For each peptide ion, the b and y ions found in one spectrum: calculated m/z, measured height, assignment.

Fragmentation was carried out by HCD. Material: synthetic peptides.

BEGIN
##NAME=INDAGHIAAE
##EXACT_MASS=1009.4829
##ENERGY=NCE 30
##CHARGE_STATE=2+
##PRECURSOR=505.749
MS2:
148.060; 77.0 (y1)
219.098; 56.0 (y2)
228.134; 51.0 (b2)
290.135; 8.0 (y3)
343.161; 20.0 (b3)
361.185; 7.0 (b7 2+)
396.704; 12.0 (b8 2+)
403.219; 5.0 (y4)
540.278; 6.0 (y5)
597.299; 28.0 (y6)
608.279; 48.0 (b6)
668.336; 30.0 (y7)
721.363; 12.0 (b7)
783.363; 77.0 (y8)
792.400; 28.0 (b8)
863.437; 19.0 (b9)
897.406; 100.0 (y9)
END

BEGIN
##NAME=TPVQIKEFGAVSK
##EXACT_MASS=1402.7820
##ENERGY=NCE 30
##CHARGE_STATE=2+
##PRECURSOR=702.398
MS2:
147.113; 34.7 (y1)
199.108; 33.7 (b2)
234.145; 100.0 (y2)
298.176; 31.6 (b3)
333.213; 19.4 (y3)
334.211; 1.0 (b6 2+)
404.250; 6.1 (y4)
426.235; 58.2 (b4)
461.272; 15.3 (y5)
489.785; 2.0 (y9 2+)
536.295; 10.2 (b10 2+)
539.319; 37.7 (b5)
553.814; 21.4 (y10 2+)
585.830; 12.2 (b11 2+)
603.348; 42.8 (y11 2+)
608.340; 31.6 (y6)
629.346; 7.1 (b12 2+)
651.874; 92.9 (y12 2+)
667.414; 10.2 (b6)
737.383; 36.7 (y7)
796.456; 11.2 (b7)
865.478; 70.4 (y8)
943.525; 9.2 (b8)
978.562; 54.1 (y9)
1000.546; 5.1 (b9)
1071.583; 24.5 (b10)
1106.620; 45.9 (y10)
1170.652; 22.4 (b11)
1205.689; 24.5 (y11)
1257.684; 8.2 (b12)
END

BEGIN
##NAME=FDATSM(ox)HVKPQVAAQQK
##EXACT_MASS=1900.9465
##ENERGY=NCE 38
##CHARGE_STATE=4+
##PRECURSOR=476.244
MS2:
147.113; 53.5 (y1)
263.103; 68.6 (b2)
275.171; 34.9 (y2)
403.230; 5.8 (y3)
411.907; 14.0 (y11 3+)
435.246; 40.7 (y8 2+)
474.267; 53.5 (y4)
499.293; 20.9 (y9 2+)
545.304; 74.4 (y5)
617.357; 27.9 (y11 2+)
644.373; 52.3 (y6)
734.390; 14.0 (y13 2+)
772.431; 18.6 (y7)
869.484; 100.0 (y8)
997.579; 36.0 (y9)
1096.647; 4.7 (y10)
END

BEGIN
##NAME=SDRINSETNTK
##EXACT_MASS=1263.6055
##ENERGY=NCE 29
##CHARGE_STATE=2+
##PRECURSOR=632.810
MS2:
147.113; 42.0 (y1)
248.160; 48.0 (y2)
359.167; 7.0 (b3)
362.203; 12.0 (y3)
463.251; 33.0 (y4)
531.781; 100.0 (y9 2+)
559.757; 26.0 (b10 2+)
586.294; 10.0 (b5)
793.369; 9.0 (y7)
802.369; 61.0 (b7)
903.417; 37.0 (b8)
906.453; 19.0 (y8)
1017.460; 66.0 (b9)
1118.507; 33.0 (b10)
END

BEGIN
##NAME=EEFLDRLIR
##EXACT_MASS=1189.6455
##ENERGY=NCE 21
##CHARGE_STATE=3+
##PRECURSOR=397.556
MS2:
175.119; 2.0 (y1)
259.092; 2.0 (b2)
279.198; 10.0 (y4 2+)
288.203; 2.0 (y2)
336.711; 70.0 (y5 2+)
393.253; 87.0 (y6 2+)
401.287; 2.0 (y3)
466.787; 100.0 (y7 2+)
531.309; 7.0 (y8 2+)
END

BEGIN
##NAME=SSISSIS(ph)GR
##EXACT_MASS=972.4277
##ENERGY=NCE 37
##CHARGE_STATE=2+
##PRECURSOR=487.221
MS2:
175.071; 100.0 (b2)
175.119; 95.0 (y1)
232.140; 74.0 (y2)
288.155; 32.0 (b3)
300.131; 14.0 (y5 2+)
375.187; 8.0 (b4)
399.139; 18.0 (y3)
599.255; 69.0 (y5)
686.287; 70.0 (y6)
END

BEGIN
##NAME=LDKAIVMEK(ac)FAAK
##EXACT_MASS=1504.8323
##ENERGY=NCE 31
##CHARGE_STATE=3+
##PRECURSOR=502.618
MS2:
147.113; 32.0 (y1)
218.150; 24.0 (y2)
229.118; 11.0 (b2)
289.187; 33.0 (y3)
357.213; 6.0 (b3)
428.250; 39.0 (b4)
433.726; 18.0 (y7 2+)
436.255; 62.0 (y4)
541.334; 64.0 (b5)
606.361; 87.0 (y5)
639.368; 6.0 (y11 2+)
640.403; 67.0 (b6)
696.881; 5.0 (y12 2+)
735.404; 100.0 (y6)
771.443; 12.0 (b7)
866.444; 79.0 (y7)
900.486; 5.0 (b8)
965.512; 16.0 (y8)
END

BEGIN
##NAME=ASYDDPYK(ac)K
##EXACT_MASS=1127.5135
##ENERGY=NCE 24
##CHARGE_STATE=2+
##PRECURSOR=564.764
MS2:
147.113; 25.0 (y1)
159.076; 33.0 (b2)
317.218; 11.0 (y2)
322.140; 2.0 (b3)
437.167; 12.0 (b4)
480.282; 6.0 (y3)
485.729; 85.0 (y7 2+)
529.245; 22.0 (y8 2+)
552.194; 15.0 (b5)
577.334; 94.0 (y4)
692.361; 54.0 (y5)
807.388; 100.0 (y6)
812.310; 3.0 (b7)
970.452; 74.0 (y7)
982.415; 14.0 (b8)
1057.484; 12.0 (y8)
END

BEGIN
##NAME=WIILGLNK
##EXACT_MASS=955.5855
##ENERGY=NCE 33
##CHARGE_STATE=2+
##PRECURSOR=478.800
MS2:
147.113; 7.5 (y1)
261.156; 37.5 (y2)
300.171; 31.2 (b2)
374.240; 7.5 (y3)
413.255; 6.2 (b3)
431.261; 43.8 (y4)
526.339; 2.5 (b4)
544.345; 46.2 (y5)
657.429; 100.0 (y6)
770.513; 36.3 (y7)
END